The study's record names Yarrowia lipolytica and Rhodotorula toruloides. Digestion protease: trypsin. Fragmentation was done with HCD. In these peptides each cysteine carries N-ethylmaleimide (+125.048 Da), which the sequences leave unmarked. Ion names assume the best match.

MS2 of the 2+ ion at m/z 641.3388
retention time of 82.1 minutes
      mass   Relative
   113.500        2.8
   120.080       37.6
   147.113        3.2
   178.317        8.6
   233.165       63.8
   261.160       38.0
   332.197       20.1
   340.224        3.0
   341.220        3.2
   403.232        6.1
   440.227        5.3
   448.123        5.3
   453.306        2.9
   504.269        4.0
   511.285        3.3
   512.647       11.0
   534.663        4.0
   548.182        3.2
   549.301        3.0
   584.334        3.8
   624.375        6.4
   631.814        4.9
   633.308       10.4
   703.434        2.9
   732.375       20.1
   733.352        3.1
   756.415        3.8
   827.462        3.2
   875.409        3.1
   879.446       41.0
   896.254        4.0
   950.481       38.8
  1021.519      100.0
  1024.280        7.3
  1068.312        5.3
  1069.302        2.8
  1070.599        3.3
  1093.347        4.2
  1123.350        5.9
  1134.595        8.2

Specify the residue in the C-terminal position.
K, that is, lysine.

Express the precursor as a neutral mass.
1280.663 Da, which is the difference m/z − 1.00728 multiplied by 2.

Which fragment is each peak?
- 147.11: y1
- 504.27: y4
- 633.31: y5
- 732.38: y6
- 879.45: y7
- 440.23: y7 2+
- 950.48: y8
- 1021.52: y9
- 1134.60: y10
- 261.16: b2
- 332.20: b3
- 403.23: b4
- 233.17: a2
- 120.08: Imm-F

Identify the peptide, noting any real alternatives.
FLAAFVEDLEK
Chance of being right: 0.99